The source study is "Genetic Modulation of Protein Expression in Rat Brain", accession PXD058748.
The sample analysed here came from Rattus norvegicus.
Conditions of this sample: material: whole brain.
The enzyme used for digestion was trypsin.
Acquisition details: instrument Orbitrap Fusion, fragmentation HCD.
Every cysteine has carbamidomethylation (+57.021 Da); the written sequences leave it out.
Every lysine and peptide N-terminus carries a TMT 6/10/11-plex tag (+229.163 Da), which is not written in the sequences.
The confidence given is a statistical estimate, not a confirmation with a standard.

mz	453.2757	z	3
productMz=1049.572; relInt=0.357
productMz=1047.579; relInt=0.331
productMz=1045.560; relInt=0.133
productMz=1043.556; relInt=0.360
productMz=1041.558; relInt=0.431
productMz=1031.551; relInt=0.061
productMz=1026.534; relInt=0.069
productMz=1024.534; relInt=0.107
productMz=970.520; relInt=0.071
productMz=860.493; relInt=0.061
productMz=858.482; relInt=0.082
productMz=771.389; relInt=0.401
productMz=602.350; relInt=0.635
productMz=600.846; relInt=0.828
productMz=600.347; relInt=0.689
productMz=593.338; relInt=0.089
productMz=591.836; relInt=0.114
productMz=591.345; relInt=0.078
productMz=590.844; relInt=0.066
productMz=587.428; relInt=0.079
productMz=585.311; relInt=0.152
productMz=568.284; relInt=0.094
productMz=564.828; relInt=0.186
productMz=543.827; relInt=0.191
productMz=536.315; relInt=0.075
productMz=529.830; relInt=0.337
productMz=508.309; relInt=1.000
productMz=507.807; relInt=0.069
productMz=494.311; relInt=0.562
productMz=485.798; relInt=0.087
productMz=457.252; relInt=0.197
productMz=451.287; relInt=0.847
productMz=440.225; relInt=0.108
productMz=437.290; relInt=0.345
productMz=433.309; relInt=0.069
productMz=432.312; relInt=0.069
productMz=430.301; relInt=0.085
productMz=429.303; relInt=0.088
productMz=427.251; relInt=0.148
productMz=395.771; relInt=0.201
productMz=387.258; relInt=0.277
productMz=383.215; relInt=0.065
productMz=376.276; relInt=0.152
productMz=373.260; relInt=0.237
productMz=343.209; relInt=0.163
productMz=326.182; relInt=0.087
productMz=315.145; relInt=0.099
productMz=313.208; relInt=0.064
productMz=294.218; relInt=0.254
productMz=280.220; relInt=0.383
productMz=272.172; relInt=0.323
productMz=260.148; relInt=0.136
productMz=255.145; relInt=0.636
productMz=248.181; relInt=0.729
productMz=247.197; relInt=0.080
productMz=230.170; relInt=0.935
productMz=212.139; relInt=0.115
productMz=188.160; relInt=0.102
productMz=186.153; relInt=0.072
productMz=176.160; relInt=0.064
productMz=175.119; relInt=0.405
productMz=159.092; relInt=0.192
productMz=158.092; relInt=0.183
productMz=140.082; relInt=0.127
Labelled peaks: 175.119 is y1 +R | 272.172 is y2 +P | 343.209 is y3 +A | 457.252 is y4 +N | 585.311 is y5 +Q | 771.389 is y6 +W | 587.428 is b1 +K | 294.218 is b1++ | 387.258 is b2++ +W | 451.287 is b3++ +Q | 508.309 is b4++ +N | 543.827 is b5++ +A | 158.092 is y1-NH3 | 255.145 is y2-NH3 | 326.182 is y3-NH3 | 440.225 is y4-NH3 | 568.284 is y5-NH3 | 159.092 is Imm-W | 230.170 is cleaved tag
Best hit: KWQNAPR
Estimated confidence: very high
Lower-ranked matches: nothing close
Calculated monoisotopic mass: 1356.8032 Da; Matched intensity: 41%; Bonds covered: 6 of 6; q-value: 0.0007; Residues the ladder does not order: none